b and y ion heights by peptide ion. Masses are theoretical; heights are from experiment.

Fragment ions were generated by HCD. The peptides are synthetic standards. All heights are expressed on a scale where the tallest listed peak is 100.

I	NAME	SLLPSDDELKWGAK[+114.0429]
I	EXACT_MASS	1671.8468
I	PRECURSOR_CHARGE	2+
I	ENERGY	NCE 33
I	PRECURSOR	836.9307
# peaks
201.123 / 90 <b2>
261.156 / 37 <y1>
314.207 / 11 <b3>
332.193 / 14 <y2>
389.214 / 20 <y3>
575.294 / 36 <y4>
631.804 / 3 <y10^2+>
680.331 / 100 <y11^2+>
703.389 / 34 <y5>
736.873 / 17 <y12^2+>
816.473 / 20 <y6>
945.515 / 12 <y7>
1060.542 / 13 <y8>
1175.569 / 18 <y9>
1262.601 / 29 <y10>
1359.654 / 74 <y11>
1472.738 / 2 <y12>

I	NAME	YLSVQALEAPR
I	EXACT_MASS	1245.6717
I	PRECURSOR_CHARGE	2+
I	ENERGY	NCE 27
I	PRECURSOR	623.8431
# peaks
175.119 / 3 <y1>
272.172 / 21 <y2>
277.155 / 74 <b2>
343.209 / 32 <y3>
364.187 / 31 <b3>
392.719 / 11 <y7^2+>
442.253 / 4 <y8^2+>
463.255 / 3 <b4>
472.251 / 28 <y4>
485.769 / 3 <y9^2+>
542.311 / 3 <y10^2+>
585.336 / 32 <y5>
591.314 / 3 <b5>
656.373 / 53 <y6>
662.351 / 3 <b6>
784.431 / 65 <y7>
883.500 / 20 <y8>
970.532 / 100 <y9>
1083.616 / 4 <y10>

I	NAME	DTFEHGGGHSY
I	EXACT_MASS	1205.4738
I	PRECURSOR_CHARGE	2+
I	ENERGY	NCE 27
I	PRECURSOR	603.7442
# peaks
182.081 / 8 <y1>
217.082 / 12 <b2>
269.113 / 47 <y2>
357.651 / 18 <y7^2+>
364.150 / 9 <b3>
406.172 / 5 <y3>
422.173 / 12 <y8^2+>
463.194 / 4 <y4>
469.691 / 71 <b9^2+>
493.193 / 8 <b4>
495.707 / 40 <y9^2+>
513.207 / 100 <b10^2+>
520.215 / 7 <y5>
546.231 / 37 <y10^2+>
577.237 / 49 <y6>
630.252 / 25 <b5>
687.273 / 6 <b6>
714.295 / 54 <y7>
744.295 / 4 <b7>
801.316 / 10 <b8>
843.338 / 21 <y8>
938.375 / 38 <b9>
990.406 / 17 <y9>
1025.407 / 3 <b10>

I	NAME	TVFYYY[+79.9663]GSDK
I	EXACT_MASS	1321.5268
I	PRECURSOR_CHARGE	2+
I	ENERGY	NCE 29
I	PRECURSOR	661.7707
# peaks
147.113 / 3 <y1>
201.123 / 46 <b2>
262.140 / 1 <y2>
348.192 / 11 <b3>
406.193 / 8 <y4>
488.178 / 5 <y7^2+>
561.713 / 14 <y8^2+>
649.223 / 19 <y5>
812.286 / 61 <y6>
975.350 / 52 <y7>
1122.418 / 100 <y8>
1221.486 / 1 <y9>

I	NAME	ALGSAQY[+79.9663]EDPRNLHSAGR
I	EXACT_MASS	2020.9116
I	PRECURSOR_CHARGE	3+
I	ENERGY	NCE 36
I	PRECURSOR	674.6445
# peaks
175.119 / 2 <y1>
185.128 / 5 <b2>
242.150 / 2 <b3>
390.210 / 2 <y4>
504.278 / 100 <y9^2+>
527.268 / 2 <y5>
640.353 / 1 <y6>
747.828 / 3 <y12^2+>
748.332 / 1 <b13^2+>
754.395 / 2 <y7>
811.857 / 1 <y13^2+>
847.376 / 3 <y14^2+>
890.892 / 1 <y15^2+>
919.402 / 8 <y16^2+>
1007.549 / 3 <y9>